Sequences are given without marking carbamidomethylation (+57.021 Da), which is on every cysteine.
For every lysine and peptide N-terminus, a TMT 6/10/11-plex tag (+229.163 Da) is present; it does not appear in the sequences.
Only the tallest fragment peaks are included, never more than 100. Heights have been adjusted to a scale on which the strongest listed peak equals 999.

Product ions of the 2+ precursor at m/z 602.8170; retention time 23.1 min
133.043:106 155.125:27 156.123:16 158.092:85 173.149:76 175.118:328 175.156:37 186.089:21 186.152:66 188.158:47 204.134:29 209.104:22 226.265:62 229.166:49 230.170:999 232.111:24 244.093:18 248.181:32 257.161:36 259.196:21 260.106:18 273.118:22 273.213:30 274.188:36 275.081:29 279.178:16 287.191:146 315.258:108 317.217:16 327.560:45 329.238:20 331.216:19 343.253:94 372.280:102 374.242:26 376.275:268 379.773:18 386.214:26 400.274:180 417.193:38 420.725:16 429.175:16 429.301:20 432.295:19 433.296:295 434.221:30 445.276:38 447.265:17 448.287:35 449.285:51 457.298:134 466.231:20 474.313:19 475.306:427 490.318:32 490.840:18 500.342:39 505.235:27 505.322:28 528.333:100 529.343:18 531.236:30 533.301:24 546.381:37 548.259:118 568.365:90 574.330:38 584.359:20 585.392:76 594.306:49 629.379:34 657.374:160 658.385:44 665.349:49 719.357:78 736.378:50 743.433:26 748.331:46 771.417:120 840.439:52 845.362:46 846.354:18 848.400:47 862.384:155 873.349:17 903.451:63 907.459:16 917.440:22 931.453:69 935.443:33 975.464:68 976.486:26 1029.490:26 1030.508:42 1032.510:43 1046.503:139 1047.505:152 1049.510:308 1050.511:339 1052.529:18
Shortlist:
#1 INAENCVR: 0.99
Mods: only the fixed ones
Calculated mass: 1203.6233 Da
Precursor error: -3.2 ppm
Share of listed intensity explained: 41%
Protein match: Kelch repeat and BTB domain-containing protein 2 (KBTBD2, Q8IY47)
Taxon: Homo sapiens
Observed mass: 1203.619 Da
Stretches of unproven order: none
Fragment annotation:
230.17  whole tag
175.12  y1
657.37  b4
862.38  y7
457.30  b2
771.42  b5
548.26  y4
315.26  a1
133.04  immonium C(cam)
528.33  b3
343.25  b1
158.09  y1-NH3
931.45  b6
903.45  a6
594.31  parent-NH3²⁺
748.33  y6
845.36  y7-NH3
1030.51  b7
500.34  a3
417.19  y3-NH3
257.16  y2-NH3
274.19  y2
629.38  a4
434.22  y3
531.24  y4-NH3
429.30  a2
429.18  internal-NAEN

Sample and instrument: Organism of origin: Homo sapiens. Recorded for this sample: strain: SaOS-2; material: osteosarcoma cells; tmt mix: MST4 overexpression and empty vector control, three replicates each. Digested with trypsin. Note that the data were acquired on Orbitrap Fusion with HCD fragmentation.